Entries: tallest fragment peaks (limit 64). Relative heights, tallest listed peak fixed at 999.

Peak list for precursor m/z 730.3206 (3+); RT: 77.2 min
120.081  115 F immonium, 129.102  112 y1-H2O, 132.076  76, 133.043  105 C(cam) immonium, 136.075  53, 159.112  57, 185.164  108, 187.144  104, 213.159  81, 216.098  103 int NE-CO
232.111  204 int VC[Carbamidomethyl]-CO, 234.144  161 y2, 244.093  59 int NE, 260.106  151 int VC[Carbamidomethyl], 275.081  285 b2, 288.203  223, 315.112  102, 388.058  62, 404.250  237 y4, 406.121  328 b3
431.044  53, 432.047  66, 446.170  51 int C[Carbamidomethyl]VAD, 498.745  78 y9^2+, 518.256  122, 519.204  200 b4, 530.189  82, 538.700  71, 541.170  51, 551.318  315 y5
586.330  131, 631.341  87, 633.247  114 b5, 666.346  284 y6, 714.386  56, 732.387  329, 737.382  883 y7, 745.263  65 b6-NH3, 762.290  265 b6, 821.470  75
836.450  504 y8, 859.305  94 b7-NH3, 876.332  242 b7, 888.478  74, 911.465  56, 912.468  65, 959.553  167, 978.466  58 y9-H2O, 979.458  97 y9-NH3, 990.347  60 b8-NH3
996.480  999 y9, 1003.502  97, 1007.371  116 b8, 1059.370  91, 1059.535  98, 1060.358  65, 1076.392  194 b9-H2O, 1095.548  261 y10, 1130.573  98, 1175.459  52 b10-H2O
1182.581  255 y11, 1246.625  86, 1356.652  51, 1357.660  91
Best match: NC[Carbamidomethyl]MLNENMSVC[Carbamidomethyl]VADFGLSK
Conf.: secure
Close rivals: n/a
Molecular formula: C89H145N25O31S4 | Theoretical neutral mass: 2187.9421 Da | Bond coverage: 15 of 18 | Taxon: Homo sapiens | Measured neutral mass: 2187.940 Da

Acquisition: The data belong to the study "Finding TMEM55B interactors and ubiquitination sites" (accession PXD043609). Organism of origin: Homo sapiens. Peptides were produced with trypsin as the protease. The instrument was Orbitrap Fusion Lumos, and the fragmentation method was HCD.